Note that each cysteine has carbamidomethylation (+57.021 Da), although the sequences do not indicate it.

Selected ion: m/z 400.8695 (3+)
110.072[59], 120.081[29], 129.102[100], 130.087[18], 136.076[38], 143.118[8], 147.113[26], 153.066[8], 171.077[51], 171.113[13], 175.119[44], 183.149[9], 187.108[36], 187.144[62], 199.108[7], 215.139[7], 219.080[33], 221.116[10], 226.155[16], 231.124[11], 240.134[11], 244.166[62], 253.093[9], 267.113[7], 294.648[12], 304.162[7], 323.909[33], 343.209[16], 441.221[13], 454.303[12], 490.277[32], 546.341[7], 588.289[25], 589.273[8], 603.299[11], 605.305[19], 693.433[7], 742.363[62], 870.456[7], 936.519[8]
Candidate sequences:
  DMEDQKPIPK (fairly high)
Error: +0.9 ppm
Measured neutral mass: 1199.587 Da
Order not fixed by the main ion series: D1-K6, P7-I8
Fragment assignments:
129.102	y1-H2O+
244.166	y2+
219.080	a2+
147.113	y1+
130.087	y1-NH3+
226.155	y2-H2O+
454.303	y4+
936.519	y8-H2O+
693.433	y6-NH3+

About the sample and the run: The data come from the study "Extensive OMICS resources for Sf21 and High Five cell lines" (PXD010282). The study covers Spodoptera frugiperda and Trichoplusia ni. Sample conditions: strain: Sf21; material: cells; extract: tryptic peptides, high pH reversed-phase prefractionated; method: MaxQuant Andromeda peak list, HCD FTMS. Digestion was done with trypsin. Note that fragments of known charge are reported as if singly charged.